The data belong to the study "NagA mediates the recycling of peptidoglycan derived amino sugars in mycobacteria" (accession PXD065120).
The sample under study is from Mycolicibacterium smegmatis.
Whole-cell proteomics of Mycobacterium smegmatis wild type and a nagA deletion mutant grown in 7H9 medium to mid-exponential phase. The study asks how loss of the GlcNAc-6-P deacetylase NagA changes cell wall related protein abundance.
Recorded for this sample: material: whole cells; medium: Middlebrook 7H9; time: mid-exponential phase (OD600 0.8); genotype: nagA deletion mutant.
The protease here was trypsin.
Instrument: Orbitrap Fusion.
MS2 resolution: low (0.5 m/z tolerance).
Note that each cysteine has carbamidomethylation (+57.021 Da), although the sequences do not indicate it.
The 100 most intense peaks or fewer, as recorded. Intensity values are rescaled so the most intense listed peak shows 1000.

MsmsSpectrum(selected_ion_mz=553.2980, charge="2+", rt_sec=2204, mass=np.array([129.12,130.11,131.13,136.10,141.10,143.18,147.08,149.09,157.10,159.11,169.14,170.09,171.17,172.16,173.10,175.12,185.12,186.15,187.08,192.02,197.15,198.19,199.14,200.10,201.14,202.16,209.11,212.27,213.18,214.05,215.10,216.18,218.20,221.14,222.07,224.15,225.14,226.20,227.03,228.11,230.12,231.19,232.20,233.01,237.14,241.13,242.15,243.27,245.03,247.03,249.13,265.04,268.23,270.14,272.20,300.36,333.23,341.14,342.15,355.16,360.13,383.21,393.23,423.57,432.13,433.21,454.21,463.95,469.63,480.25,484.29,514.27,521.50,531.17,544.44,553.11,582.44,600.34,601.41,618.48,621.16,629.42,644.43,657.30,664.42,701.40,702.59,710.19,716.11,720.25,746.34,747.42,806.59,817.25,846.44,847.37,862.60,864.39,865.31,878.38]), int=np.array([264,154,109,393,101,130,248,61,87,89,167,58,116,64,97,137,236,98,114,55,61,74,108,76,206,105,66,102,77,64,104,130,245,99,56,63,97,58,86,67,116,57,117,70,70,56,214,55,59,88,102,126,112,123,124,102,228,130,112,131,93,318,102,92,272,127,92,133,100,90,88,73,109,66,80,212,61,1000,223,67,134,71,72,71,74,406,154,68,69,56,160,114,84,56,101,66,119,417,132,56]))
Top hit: AGIYTPAVDAK
Confidence: 99%
Chemical formula: C50H80N12O16
Calculated mass: 1104.5815 Da
Error: -0.1 ppm
Share of listed intensity explained: 36%
Cleavages seen: 8 of 10
Species: Mycolicibacterium smegmatis
Measured neutral mass: 1104.581 Da
Residues whose order the peaks leave open: A1-G2, P6-A7
Ions assigned: 147.08 [y1] | 218.20 [y2] | 333.23 [y3] | 432.13 [y4] | 600.34 [y6] | 701.40 [y7] | 864.39 [y8] | 129.12 [b2] | 242.15 [b3] | 201.14 [y2-NH3] | 846.44 [y8-H2O] | 224.15 [b3-H2O] | 544.44 [precursor-H2O++] | 136.10 [immonium Y] | 601.41 [y6 M+1] | 702.59 [y7 M+1] | 865.31 [y8 M+1]